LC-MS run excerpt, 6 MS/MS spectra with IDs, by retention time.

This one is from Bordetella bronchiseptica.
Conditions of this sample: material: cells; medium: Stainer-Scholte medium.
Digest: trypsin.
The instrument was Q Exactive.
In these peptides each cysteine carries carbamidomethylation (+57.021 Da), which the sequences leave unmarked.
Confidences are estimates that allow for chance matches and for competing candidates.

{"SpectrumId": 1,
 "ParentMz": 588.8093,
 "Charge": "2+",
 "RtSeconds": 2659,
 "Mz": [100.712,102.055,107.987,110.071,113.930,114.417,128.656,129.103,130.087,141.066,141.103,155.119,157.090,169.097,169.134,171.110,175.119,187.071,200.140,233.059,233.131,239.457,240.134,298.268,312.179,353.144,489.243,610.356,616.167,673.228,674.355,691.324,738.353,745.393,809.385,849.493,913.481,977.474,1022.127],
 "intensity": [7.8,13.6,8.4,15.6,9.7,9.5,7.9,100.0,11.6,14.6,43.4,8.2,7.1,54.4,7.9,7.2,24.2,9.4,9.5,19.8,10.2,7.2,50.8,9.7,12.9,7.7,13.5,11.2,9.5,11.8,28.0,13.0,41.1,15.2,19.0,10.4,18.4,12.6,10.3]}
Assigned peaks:
y6 738.353
y7 809.385
y9 977.474
y9^2+ 489.243
b2 200.140
b7^2+ 312.179
y1-18 129.103
y1-17 130.087
y6-64 674.355
y7-64 745.393
y9-64 913.481
Possible peptides:
1. KAPAAPSIM(+15.99)M(+15.99)K (confidence 90%)
Precursor error: -0.2 ppm; Protein match: Small ribosomal subunit protein bS6 (rpsF, Q7WL35); Observed mass: 1175.604 Da

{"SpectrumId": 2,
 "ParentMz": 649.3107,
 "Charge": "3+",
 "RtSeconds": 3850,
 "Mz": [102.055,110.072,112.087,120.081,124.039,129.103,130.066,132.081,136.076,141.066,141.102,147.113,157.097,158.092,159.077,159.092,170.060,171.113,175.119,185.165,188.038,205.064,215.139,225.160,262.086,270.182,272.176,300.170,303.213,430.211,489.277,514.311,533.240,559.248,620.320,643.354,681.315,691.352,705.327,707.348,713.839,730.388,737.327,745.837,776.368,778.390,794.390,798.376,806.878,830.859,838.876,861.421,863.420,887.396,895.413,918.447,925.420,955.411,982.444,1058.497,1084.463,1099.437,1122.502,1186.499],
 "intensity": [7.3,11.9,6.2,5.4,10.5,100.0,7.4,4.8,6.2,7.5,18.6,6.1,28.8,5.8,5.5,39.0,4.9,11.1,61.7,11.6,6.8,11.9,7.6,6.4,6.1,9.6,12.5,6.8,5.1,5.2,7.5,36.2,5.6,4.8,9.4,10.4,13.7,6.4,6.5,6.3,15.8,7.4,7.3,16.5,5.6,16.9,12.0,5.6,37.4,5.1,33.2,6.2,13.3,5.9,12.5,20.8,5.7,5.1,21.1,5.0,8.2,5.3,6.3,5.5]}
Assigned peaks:
y1 175.119
y2 303.213
y4 514.311
y5 643.354
y11^2+ 681.315
y12^2+ 745.837
y13^2+ 838.876
y14^2+ 895.413
b2 157.097
b3 270.182
y1-17 158.092
y7-17 887.396
y12-64^2+ 713.839
y12-17^2+ 737.327
y13-64^2+ 806.878
y14-64^2+ 863.420
a2 129.103
internal-NM(+15.99) 262.086
internal-IW-28 272.176
internal-IW 300.170
imm. E 102.055
imm. R-17 112.087
imm. W 159.092
Possible peptides:
1. GVIWEGRDENM(+15.99)EPNKR (confidence 99%)
Precursor error: -0.5 ppm; Protein match: Phosphate acetyl/butyryl transferase (L490_3445, A0ABR4RIZ7); Observed mass: 1944.910 Da

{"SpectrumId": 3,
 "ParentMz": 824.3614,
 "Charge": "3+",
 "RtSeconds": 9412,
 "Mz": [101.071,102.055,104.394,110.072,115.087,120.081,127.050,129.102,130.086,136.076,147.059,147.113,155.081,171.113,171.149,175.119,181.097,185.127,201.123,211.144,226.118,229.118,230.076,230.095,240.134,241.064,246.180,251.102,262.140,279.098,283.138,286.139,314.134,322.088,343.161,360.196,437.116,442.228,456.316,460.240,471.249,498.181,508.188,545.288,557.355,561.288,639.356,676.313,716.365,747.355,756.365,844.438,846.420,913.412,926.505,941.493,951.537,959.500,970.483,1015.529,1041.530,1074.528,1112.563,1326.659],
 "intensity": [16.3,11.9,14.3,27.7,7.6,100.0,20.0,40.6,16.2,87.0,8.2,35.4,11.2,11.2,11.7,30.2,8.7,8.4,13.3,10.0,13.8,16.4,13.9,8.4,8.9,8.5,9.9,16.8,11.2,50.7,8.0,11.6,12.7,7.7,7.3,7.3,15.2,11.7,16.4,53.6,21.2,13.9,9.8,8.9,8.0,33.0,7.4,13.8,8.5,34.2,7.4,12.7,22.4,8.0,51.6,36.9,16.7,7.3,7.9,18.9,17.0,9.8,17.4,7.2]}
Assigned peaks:
y1 147.113
y2 262.140
y4 460.240
y5 561.288
y6 676.313
y7 747.355
y8 846.420
y9 959.500
y10 1074.528
y16^2+ 913.412
b3 286.139
y1-18 129.102
y1-17 130.086
y4-18 442.228
y9-18 941.493
y9-18^2+ 471.249
b5-17 498.181
internal-DTP 314.134
internal-LDN 343.161
imm. Y 136.076
Possible peptides:
1. GDLDNMYCDANKDLVADTPTDK (confidence 99%)
Precursor error: -0.2 ppm; Protein match: Phosphate/phosphite/phosphonate ABC transporter, periplasmic binding protein (phnD, A0ABR4RJL3); Observed mass: 2470.062 Da

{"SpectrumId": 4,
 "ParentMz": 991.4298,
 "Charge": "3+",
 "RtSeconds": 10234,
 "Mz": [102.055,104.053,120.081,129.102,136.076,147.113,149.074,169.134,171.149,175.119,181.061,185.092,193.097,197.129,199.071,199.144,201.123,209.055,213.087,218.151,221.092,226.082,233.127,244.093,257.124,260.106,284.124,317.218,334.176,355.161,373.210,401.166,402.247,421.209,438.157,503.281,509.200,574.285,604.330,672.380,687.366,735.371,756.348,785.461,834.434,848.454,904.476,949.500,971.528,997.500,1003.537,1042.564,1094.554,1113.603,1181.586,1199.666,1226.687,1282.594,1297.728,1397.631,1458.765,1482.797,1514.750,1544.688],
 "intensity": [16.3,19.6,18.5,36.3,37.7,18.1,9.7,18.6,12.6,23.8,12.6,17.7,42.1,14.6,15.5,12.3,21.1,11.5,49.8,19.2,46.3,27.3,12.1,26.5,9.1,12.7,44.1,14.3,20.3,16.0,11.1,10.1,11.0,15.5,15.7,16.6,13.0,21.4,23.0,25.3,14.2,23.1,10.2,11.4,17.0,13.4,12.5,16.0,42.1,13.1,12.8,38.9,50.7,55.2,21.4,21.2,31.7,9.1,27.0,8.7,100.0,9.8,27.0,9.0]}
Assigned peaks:
y1 147.113
y2 218.151
y3 317.218
y5 503.281
y6 604.330
y7 735.371
y8 848.454
y9 949.500
y12 1282.594
y13 1397.631
y14 1544.688
b2 244.093
y1-18 129.102
y2-17 201.123
b2-18 226.082
b4-18 438.157
b5-18 509.200
a1 102.055
internal-PDA 284.124
internal-PDAA 355.161
imm. M 104.053
imm. F 120.081
Possible peptides:
1. ENPDAATQNDDEKFDSDMTLMTGEVAK (confidence 90%)
Precursor error: -0.8 ppm; Protein match: Recombination-associated protein RdgC (rdgC, Q7WKP4); Observed mass: 2971.268 Da
Probably mixed in: VVDDAGQALAAGEIGNVQVR, charge 2, m/z 991.52; its peaks: y1 175.119, b2 199.144, y3 402.247, y6 672.380, b8 756.348, y7 785.461, y9 971.528, y10 1042.564, y11 1113.603, y12 1226.687, y13 1297.728, y15 1482.797

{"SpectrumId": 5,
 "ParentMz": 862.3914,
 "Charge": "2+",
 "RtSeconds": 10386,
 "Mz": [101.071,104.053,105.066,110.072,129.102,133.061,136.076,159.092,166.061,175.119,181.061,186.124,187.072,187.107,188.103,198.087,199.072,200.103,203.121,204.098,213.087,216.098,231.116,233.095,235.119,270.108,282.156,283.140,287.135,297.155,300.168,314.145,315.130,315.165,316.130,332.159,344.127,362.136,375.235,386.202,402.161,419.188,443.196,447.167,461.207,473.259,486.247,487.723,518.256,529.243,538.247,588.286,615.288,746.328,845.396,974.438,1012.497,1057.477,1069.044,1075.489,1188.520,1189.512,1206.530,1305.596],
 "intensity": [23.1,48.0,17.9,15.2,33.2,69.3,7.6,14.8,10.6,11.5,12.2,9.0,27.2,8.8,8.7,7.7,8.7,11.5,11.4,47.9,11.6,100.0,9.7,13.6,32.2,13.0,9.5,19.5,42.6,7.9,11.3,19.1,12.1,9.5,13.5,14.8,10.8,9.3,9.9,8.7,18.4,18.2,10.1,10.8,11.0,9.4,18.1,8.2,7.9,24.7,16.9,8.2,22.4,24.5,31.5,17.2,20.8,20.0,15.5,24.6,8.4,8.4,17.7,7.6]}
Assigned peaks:
y1 133.061
y2 204.098
y3 332.159
y4 419.188
y5 518.256
b3 300.168
b4 486.247
b5 615.288
b6 746.328
b7 845.396
b8 974.438
b8^2+ 487.723
b9 1075.489
b9^2+ 538.247
b10 1206.530
b11 1305.596
y2-17 187.072
y3-18 314.145
y3-17 315.130
y4-17 402.161
b3-18 282.156
b3-17 283.140
b9-18 1057.477
b9-18^2+ 529.243
b10-18 1188.520
b10-17 1189.512
internal-GK 186.124
internal-VS 187.107
internal-SQ-28 188.103
internal-SQ-18 198.087
internal-QA 200.103
internal-MV-28 203.121
internal-SQ 216.098
internal-MV 231.116
internal-TM 233.095
internal-SQA 287.135
internal-VSQ-18 297.155
internal-VSQ 315.165
internal-WE 316.130
internal-ETM-18 344.127
internal-ETM 362.136
internal-VSQA 386.202
internal-WEM 447.167
internal-MVET 461.207
imm. Q 101.071
imm. M 104.053
imm. W 159.092
Possible peptides:
1. NGKWEMVETMVSQAN (confidence 99%)
Precursor error: -1.3 ppm; Protein match: Receptor family ligand-binding protein (L490_1822, A0ABR4RCL6); Observed mass: 1722.768 Da

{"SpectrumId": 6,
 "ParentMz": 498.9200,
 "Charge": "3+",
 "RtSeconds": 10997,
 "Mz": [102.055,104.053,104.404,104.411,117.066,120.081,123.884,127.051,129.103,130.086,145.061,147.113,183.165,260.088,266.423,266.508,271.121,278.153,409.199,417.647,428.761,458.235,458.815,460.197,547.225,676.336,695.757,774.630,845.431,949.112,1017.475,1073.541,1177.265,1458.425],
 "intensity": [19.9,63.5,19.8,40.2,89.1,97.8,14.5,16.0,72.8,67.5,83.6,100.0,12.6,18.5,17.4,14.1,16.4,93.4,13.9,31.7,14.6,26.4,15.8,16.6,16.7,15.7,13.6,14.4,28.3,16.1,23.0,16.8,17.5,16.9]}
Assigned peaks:
y1 147.113
y2 278.153
b2 145.061
b3 260.088
b5 547.225
y1-18 129.103
y1-17 130.086
b2-18 127.051
a2 117.066
internal-GDMR 460.197
imm. E 102.055
imm. M 104.053
imm. F 120.081
Possible peptides:
1. SGDMRPLFEAIMK (confidence 90%)
Precursor error: +0.7 ppm; Protein match: Large ribosomal subunit assembly factor BipA (typA, A0ABR4RCL0); Observed mass: 1493.738 Da